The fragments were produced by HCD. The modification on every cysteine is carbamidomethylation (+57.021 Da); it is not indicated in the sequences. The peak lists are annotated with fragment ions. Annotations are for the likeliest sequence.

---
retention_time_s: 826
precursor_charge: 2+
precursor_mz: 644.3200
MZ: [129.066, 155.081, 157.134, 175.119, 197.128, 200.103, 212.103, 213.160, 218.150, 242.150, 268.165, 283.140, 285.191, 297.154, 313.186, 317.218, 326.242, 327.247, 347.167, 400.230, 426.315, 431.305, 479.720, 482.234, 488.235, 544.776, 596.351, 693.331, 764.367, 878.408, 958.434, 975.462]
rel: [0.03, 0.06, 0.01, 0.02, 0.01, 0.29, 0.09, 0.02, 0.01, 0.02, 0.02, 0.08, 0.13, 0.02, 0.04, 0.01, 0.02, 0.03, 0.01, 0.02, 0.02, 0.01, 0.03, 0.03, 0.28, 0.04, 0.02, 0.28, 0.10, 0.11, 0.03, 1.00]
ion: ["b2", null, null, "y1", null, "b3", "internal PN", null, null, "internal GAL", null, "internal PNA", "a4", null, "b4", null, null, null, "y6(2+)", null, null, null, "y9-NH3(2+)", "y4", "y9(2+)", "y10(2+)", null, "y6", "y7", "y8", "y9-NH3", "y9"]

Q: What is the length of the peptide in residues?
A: The peptide has 13 residues.

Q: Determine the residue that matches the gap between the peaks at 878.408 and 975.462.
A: Observed difference: 97.054. Matching residue: proline (P). Residue mass: 97.053.

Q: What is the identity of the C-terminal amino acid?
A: Arginine, R.

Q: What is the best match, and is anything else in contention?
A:
1. AGALPNAPNSYGR [good, 90%]

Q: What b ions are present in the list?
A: b2, b3 and b4.

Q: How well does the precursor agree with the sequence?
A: The expected m/z is 644.3257, making the error -8.8 ppm.

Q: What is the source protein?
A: Cyclin-dependent kinase inhibitor 2A (CDKN2A, P42771), residues 34 to 46.